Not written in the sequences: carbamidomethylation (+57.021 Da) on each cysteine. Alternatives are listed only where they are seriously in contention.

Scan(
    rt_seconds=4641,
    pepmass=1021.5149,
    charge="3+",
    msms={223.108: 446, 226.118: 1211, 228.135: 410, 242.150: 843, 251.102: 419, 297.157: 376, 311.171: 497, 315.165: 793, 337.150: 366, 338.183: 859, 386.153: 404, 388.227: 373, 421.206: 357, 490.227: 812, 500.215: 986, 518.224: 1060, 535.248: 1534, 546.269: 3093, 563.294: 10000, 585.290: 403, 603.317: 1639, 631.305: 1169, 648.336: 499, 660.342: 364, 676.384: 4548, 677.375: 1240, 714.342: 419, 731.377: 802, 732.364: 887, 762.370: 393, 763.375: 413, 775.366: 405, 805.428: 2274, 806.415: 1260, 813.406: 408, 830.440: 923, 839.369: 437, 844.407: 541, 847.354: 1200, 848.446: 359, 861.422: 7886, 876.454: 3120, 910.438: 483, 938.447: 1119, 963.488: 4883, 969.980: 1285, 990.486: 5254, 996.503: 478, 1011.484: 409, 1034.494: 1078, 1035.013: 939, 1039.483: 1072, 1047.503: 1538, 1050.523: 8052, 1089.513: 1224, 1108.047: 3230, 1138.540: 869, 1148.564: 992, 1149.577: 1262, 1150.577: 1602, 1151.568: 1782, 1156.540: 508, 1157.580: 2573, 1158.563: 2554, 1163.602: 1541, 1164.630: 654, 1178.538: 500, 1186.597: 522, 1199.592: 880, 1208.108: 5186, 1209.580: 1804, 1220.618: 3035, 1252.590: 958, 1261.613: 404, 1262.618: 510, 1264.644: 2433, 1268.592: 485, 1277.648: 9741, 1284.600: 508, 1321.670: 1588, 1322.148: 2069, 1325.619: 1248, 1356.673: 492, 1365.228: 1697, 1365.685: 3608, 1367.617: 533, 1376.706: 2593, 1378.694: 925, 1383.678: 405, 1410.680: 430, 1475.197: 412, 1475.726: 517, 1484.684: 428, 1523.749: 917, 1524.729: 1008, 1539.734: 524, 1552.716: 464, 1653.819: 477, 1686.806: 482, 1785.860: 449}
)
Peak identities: 338.183 y2, 563.294 y4, 676.384 y5, 805.428 y6, 876.454 y7, 963.488 y8, 1050.523 y9, 1163.602 y10, 1220.618 y11, 1277.648 y12, 1376.706 y13, 1653.819 y15, 969.980 y17++, 1034.494 y18++, 1108.047 y19++, 1157.580 y20++, 1208.108 y21++, 1264.644 y22++, 1321.670 y23++, 1475.197 y26++, 421.206 b4, 535.248 b5, 648.336 b6, 848.446 b8, 1523.749 b13, 762.370 b13++, 1686.806 b14, 1785.860 b15, 546.269 y4-NH3, 1148.564 y20-H2O++, 1199.592 y21-NH3++, 1356.673 y24-NH3++, 518.224 b5-NH3, 631.305 b6-NH3, 731.377 b7-H2O, 732.364 b7-NH3, 830.440 b8-H2O, 223.108 int YS-CO, 226.118 int PQ, 228.135 int NL, 251.102 int YS, 297.157 int SNL-H2O, 315.165 int SNL
First choice: LGYSNLTVFERENYVGGLSSAEIPQYR (0.99)
Formula: C137H208N36O44; Calculated mass: 3061.5145 Da; Precursor error: +2.7 ppm; Measured neutral mass: 3061.523 Da; Residues the ladder does not order: G2-S4, R11-E12, P24-Q25, Y26-R27

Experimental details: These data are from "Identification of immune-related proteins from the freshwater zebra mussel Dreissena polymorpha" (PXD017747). The sample was taken from Dreissena polymorpha. Proteins were subjected to digestion with trypsin. Tandem mass spectra were obtained on Q Exactive HF.